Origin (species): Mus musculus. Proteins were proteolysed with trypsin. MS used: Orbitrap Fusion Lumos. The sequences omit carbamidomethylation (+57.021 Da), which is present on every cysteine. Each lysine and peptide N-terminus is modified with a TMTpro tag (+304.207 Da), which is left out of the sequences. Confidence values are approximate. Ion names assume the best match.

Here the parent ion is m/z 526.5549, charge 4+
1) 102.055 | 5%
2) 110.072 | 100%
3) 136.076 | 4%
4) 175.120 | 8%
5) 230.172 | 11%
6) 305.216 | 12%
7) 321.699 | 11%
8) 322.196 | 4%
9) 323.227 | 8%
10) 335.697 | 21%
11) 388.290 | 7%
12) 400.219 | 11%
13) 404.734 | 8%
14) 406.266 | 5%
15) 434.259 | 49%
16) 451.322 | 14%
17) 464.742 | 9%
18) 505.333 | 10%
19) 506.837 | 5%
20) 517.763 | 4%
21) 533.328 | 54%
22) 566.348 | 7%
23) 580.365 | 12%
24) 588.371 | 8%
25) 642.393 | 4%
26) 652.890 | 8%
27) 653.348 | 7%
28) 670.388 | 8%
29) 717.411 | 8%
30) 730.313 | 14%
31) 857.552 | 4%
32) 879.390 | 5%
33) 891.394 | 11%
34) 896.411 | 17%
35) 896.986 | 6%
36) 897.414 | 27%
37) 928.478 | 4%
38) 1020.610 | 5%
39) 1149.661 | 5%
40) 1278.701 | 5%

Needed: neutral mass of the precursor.
A neutral mass of 2102.190 Da follows from (m/z − 1.00728) × 4.

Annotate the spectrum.
451.322 (y1 +K), 580.365 (y2 +E), 506.837 (y3 2+ +K), 588.371 (y4 2+ +Y), 652.890 (y5 2+ +E), 717.411 (y6 2+ +E), 434.259 (b1 +E), 533.328 (b2 +V), 670.388 (b3 +H), 335.697 (b3 2+), 400.219 (b4 2+ +E), 928.478 (b5 +E), 464.742 (b5 2+), 406.266 (a1), 505.333 (a2), 642.393 (a3), 102.055 (imm(E)), 110.072 (imm(H)), 136.076 (imm(Y)), 305.216 (cleaved tag)

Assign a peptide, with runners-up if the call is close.
EVHEEYKEK (99%)

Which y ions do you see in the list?
y1, y2, y3, y4, y5 and y6.

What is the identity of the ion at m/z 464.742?
The peak at m/z 464.742 is assigned to b5 2+, which represents the first 5 residues (EVHEE), charge 2+.

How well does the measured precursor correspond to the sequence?
The expected m/z is 526.5530, making the error +3.6 ppm.